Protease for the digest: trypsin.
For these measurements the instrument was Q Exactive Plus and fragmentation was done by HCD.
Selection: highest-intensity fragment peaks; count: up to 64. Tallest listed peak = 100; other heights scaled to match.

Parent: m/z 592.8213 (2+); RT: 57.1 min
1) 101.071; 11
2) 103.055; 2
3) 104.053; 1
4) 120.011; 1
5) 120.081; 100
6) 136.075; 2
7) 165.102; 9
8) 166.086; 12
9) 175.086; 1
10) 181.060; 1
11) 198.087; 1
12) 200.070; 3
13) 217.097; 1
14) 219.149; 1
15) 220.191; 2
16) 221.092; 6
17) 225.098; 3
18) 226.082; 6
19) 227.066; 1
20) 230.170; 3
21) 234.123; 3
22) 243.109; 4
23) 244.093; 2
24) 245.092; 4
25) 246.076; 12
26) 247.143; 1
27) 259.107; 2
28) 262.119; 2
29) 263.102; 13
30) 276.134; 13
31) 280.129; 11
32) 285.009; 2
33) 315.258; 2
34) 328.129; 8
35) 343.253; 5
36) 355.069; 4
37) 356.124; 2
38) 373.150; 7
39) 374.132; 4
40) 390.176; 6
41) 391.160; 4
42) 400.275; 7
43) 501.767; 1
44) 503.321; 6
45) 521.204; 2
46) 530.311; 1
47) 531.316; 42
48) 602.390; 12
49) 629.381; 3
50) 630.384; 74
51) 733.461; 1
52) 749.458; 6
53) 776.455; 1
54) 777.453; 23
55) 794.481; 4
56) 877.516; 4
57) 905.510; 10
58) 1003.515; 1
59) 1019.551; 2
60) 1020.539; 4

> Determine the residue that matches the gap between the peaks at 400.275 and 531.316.
For a gap of 131.041, the match is methionine (M), with residue mass 131.040.

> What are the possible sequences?
(+229.16)-LGMVFQNF (firm, 99%)

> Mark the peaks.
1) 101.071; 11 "Imm-Q"
2) 103.055; 2 "?"
3) 104.053; 1 "Imm-M"
4) 120.011; 1 "?"
5) 120.081; 100 "Imm-F"
6) 136.075; 2 "?"
7) 165.102; 9 "?"
8) 166.086; 12 "y1"
9) 175.086; 1 "?"
10) 181.060; 1 "?"
11) 198.087; 1 "?"
12) 200.070; 3 "?"
13) 217.097; 1 "?"
14) 219.149; 1 "internal VF-CO"
15) 220.191; 2 "?"
16) 221.092; 6 "?"
17) 225.098; 3 "?"
18) 226.082; 6 "?"
19) 227.066; 1 "?"
20) 230.170; 3 "whole tag"
21) 234.123; 3 "?"
22) 243.109; 4 "internal QN"
23) 244.093; 2 "?"
24) 245.092; 4 "?"
25) 246.076; 12 "?"
26) 247.143; 1 "internal VF"
27) 259.107; 2 "?"
28) 262.119; 2 "y2-H2O"
29) 263.102; 13 "y2-NH3"
30) 276.134; 13 "internal FQ"
31) 280.129; 11 "y2"
32) 285.009; 2 "?"
33) 315.258; 2 "a1"
34) 328.129; 8 "?"
35) 343.253; 5 "b1"
36) 355.069; 4 "?"
37) 356.124; 2 "?"
38) 373.150; 7 "?"
39) 374.132; 4 "?"
40) 390.176; 6 "y3-H2O"
41) 391.160; 4 "y3-NH3"
42) 400.275; 7 "b2"
43) 501.767; 1 "?"
44) 503.321; 6 "a3"
45) 521.204; 2 "?"
46) 530.311; 1 "?"
47) 531.316; 42 "b3"
48) 602.390; 12 "a4"
49) 629.381; 3 "?"
50) 630.384; 74 "b4"
51) 733.461; 1 "?"
52) 749.458; 6 "a5"
53) 776.455; 1 "?"
54) 777.453; 23 "b5"
55) 794.481; 4 "?"
56) 877.516; 4 "a6"
57) 905.510; 10 "b6"
58) 1003.515; 1 "?"
59) 1019.551; 2 "b7"
60) 1020.539; 4 "?"

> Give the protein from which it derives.
Glycine betaine/L-proline ABC transporter ATP-binding protein (DQK91_00750, A0A6P1ZPP9), residues 107 to 114.